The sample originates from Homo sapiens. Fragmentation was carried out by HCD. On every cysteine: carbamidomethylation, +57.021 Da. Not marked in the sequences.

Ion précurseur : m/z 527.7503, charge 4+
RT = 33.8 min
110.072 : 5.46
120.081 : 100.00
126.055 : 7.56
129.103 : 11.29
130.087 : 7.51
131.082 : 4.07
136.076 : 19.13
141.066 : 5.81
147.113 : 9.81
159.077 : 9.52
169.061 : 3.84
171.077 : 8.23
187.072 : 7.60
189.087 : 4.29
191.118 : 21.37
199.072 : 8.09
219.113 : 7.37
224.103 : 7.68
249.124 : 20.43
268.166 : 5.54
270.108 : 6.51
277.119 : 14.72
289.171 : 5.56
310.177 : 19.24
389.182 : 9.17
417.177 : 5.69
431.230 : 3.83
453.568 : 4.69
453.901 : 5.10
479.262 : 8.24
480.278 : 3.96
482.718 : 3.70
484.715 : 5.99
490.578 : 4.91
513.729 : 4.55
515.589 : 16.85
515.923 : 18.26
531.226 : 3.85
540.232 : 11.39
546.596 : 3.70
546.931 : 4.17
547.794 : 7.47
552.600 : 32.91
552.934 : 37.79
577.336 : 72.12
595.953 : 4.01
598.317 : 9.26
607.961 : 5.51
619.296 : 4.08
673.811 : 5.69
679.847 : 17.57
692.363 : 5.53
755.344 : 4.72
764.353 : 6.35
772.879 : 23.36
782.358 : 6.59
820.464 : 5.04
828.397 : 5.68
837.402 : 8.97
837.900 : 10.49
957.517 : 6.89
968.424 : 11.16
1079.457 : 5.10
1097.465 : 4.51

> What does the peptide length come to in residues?
Residues: 18.

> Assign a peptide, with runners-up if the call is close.
1) ESAFEGEYTHHKDPGIYK (confidence 99%)

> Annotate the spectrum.
110.072 [imm(H)], 120.081 [imm(F)], 129.103 [y1-H2O], 130.087 [y1-NH3], 131.082 [int. SA-CO], 136.076 [imm(Y)], 141.066 [int. SA-H2O], 147.113 [y1], 159.077 [int. SA], 169.061 [int. EG-H2O], 187.072 [int. EG], 189.087 [a2], 191.118 [int. AF-CO], 199.072 [b2-H2O], 219.113 [int. AF], 249.124 [int. FE-CO], 268.166 [int. PGI], 270.108 [b3-H2O], 277.119 [int. FE], 289.171 [y5 2+], 310.177 [y2], 417.177 [b4-H2O], 431.230 [int. PGIY], 453.568 [y11 3+], 453.901 [y11 3+ isotope], 479.262 [y8 2+], 480.278 [y4], 515.589 [y13 3+], 515.923 [y13 3+ isotope], 547.794 [y9 2+], 577.336 [y5], 598.317 [y10 2+], 679.847 [y11 2+], 692.363 [y6], 772.879 [y13 2+], 820.464 [y7], 828.397 [y14-H2O 2+], 837.402 [y14 2+], 837.900 [y14 2+ isotope], 957.517 [y8]

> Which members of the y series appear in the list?
y1, y2, y4, y5, y6, y7, y8, y9, y10, y11, y13 and y14.

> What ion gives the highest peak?
The signal at m/z 120.081 corresponds to imm(F), namely the immonium ion of phenylalanine.

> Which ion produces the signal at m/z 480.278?
For m/z 480.278, the assignment is y4: the last 4 residues (GIYK), charge 1+.

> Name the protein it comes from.
Methionine-R-sulfoxide reductase B3 (MSRB3, Q8IXL7), residues 68 to 85.